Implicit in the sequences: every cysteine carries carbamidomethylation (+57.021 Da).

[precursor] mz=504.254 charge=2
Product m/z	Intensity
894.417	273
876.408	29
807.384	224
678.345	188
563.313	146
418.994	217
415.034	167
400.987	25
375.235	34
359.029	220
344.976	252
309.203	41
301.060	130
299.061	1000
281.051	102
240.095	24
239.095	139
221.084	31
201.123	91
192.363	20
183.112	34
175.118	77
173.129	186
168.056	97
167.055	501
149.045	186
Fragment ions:
y1	175.118
y3	375.235
y5	563.313
y6	678.345
y7	807.384
y8	894.417
b2	201.123
y8-18	876.408
b2-18	183.112
a2	173.129
Leading candidate: LSEDSTTVR
Posterior probability: 99%
Modified residues: none
Elemental formula: C40H70N12O18
Calculated monoisotopic mass: 1006.4931 Da
Share of listed intensity explained: 29%
Cleavages seen: 6 of 8
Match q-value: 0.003
Measured neutral mass: 1006.493 Da
Order not shown by the fragments: S5-T6, T7-V8

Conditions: Recorded for this sample: organism: Medusavirus; material: purified virus particles; extract: whole virion proteins, tryptic digest; genome: AP018495. Digestion was done with trypsin. Recorded on Q Exactive Plus.